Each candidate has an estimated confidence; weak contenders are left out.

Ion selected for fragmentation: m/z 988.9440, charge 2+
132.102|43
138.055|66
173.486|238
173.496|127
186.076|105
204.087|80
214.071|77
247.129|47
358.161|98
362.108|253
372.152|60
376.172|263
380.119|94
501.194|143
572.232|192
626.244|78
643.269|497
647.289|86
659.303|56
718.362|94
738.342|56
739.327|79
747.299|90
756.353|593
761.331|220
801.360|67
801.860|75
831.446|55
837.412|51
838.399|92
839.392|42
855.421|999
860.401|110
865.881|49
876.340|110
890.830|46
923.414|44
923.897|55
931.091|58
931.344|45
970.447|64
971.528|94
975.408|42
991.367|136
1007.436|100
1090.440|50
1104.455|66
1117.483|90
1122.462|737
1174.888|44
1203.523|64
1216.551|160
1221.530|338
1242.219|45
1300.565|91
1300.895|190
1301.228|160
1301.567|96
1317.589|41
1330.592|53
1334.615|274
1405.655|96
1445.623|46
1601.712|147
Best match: DQQEAALVDM(ox)VNDGVEDL
Posterior probability: 99%
PTMs: oxidation on M10 | Calculated mass: 1975.8681 Da | Precursor mass error: +2.7 ppm | Matched intensity: 68% | Protein match: Glutathione S-transferase P (GSTP1, P09211) | Residues: 83-100 | Precursor neutral mass: 1975.873 Da | Termini: one end was not made by the enzyme | Order not shown by the fragments: D1-Q3, G14-V15
Marked peaks:
- y1, 132.102
- y2, 247.129
- y3-H2O, 358.161
- b3, 372.152
- y3, 376.172
- b4, 501.194
- b5, 572.232
- b6-NH3, 626.244
- b6, 643.269
- y6, 647.289
- b7-H2O, 738.342
- b7-NH3, 739.327
- b7, 756.353
- y7, 761.331
- b8-H2O, 837.412
- b8-NH3, 838.399
- b8, 855.421
- y8, 860.401
- b9, 970.447
- y9, 1007.436
- y10-H2O, 1104.455
- b10, 1117.483
- y10, 1122.462
- y11-H2O, 1203.523
- b11, 1216.551
- y11, 1221.530
- y12-NH3, 1317.589
- b12, 1330.592
- y12, 1334.615
- y13, 1405.655
- b13, 1445.623
- b15, 1601.712

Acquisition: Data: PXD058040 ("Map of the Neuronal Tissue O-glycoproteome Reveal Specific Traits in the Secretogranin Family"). Organism of origin: Homo sapiens. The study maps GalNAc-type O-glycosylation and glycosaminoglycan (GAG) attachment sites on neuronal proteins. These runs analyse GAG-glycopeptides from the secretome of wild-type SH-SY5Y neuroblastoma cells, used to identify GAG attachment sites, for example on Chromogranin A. Conditions of this sample: strain: SH-SY5Y; material: conditioned culture medium (secretome); genotype: wild type; medium: serum-free RPMI. Proteolysis was carried out with trypsin. Spectra were acquired by HCD fragmentation; the instrument was Orbitrap Fusion.